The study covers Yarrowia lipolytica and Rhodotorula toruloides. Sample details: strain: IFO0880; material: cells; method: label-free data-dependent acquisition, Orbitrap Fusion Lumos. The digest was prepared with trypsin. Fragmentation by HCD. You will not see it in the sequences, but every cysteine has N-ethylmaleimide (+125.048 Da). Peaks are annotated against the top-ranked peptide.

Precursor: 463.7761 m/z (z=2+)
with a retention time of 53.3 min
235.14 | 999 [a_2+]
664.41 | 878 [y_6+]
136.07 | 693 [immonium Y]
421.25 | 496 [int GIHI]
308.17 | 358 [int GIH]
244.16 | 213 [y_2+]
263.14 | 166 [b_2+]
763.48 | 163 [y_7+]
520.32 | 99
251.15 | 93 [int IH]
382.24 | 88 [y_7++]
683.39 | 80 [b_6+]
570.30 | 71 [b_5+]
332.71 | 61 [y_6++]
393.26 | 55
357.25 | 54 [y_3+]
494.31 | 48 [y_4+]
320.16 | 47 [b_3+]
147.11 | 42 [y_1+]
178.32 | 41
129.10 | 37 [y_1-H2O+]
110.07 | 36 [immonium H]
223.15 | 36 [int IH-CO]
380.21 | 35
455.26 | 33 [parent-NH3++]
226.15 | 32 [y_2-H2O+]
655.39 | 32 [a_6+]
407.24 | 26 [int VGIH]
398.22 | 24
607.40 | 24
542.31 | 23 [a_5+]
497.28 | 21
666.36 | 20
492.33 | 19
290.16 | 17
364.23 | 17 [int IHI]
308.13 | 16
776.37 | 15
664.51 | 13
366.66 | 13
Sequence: YVGIHIPK (confidence 0.99)
Monoisotopic mass: 925.5385 Da
Mass error: -1.0 ppm
Intensity explained: 92%
Neutral mass: 925.538 Da
Termini: one end was not made by the enzyme
Order not fixed by the main ion series: none